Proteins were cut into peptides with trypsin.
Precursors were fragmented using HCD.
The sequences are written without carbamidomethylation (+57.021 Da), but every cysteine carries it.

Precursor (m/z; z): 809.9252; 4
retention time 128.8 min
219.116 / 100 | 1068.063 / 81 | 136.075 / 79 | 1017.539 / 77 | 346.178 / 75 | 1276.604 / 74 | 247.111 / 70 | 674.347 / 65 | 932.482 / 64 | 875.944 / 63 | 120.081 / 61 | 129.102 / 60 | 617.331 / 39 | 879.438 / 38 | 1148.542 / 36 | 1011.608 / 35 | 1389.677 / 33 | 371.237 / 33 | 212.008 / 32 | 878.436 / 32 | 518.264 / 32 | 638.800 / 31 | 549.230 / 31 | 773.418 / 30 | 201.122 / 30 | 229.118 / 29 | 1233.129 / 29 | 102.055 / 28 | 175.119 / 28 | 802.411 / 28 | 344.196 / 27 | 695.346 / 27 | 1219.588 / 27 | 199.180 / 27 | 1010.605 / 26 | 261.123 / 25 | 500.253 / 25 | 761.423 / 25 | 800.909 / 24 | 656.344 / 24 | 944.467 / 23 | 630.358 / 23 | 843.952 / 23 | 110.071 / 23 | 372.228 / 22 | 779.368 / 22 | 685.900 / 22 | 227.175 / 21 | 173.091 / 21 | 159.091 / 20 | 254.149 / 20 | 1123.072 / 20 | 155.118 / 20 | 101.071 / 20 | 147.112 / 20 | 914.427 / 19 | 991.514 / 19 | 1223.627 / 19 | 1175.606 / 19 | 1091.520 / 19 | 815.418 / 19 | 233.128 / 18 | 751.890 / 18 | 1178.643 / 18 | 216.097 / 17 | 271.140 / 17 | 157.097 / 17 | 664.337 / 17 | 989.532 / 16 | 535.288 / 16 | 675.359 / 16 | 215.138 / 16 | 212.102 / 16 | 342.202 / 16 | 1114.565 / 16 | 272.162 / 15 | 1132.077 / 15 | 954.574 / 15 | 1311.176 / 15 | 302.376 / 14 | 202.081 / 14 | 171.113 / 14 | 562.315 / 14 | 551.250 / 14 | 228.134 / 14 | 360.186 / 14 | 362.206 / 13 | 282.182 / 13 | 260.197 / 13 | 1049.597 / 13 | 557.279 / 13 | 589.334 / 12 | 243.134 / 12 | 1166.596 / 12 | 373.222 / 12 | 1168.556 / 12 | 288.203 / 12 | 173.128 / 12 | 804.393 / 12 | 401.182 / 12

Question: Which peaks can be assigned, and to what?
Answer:
m/z 147.11: y1 +K
m/z 1091.52: y9
m/z 1148.54: y10 +G
m/z 1219.59: y11 +A
m/z 1276.60: y12 +G
m/z 638.80: y12 2+
m/z 1389.68: y13 +L
m/z 695.35: y13 2+
m/z 751.89: y14 2+ +L
m/z 802.41: y15 2+ +T
m/z 875.94: y16 2+ +F
m/z 932.48: y17 2+ +I
m/z 1017.54: y19 2+ +GI
m/z 1068.06: y20 2+ +T
m/z 1175.61: y22 2+ +SQ
m/z 247.11: b2 +M[Oxidation]V
m/z 346.18: b3 +V
m/z 518.26: b5 +TA
m/z 617.33: b6 +V
m/z 674.35: b7 +G
m/z 773.42: b8 +V
m/z 129.10: y1-H2O
m/z 372.23: y3-H2O
m/z 1166.60: y22-H2O 2+
m/z 1223.63: y23-H2O 2+
m/z 282.18: b3-CH4SO
m/z 500.25: b5-H2O
m/z 656.34: b7-H2O
m/z 219.12: a2
m/z 589.33: a6
m/z 157.10: VG internal
m/z 171.11: AV internal
m/z 173.09: TA internal
m/z 173.13: VT-CO internal
m/z 199.18: II-CO internal
m/z 201.12: VT internal
m/z 202.08: NS internal
m/z 215.14: TL internal
m/z 216.10: SQ internal
m/z 227.18: II internal
m/z 228.13: AVG internal
m/z 254.15: VTA-H2O internal
m/z 271.14: GVN internal
m/z 272.16: VTA internal
m/z 344.20: IFT-H2O internal
m/z 362.21: IFT internal
m/z 101.07: Q immonium
m/z 102.06: E immonium
m/z 120.08: F immonium
m/z 675.36: b7 isotope

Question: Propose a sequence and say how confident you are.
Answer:
* M[Oxidation]VVTAVGVNSQTGIIFTLLGAGGEEEEKKDK (prob. 0.99)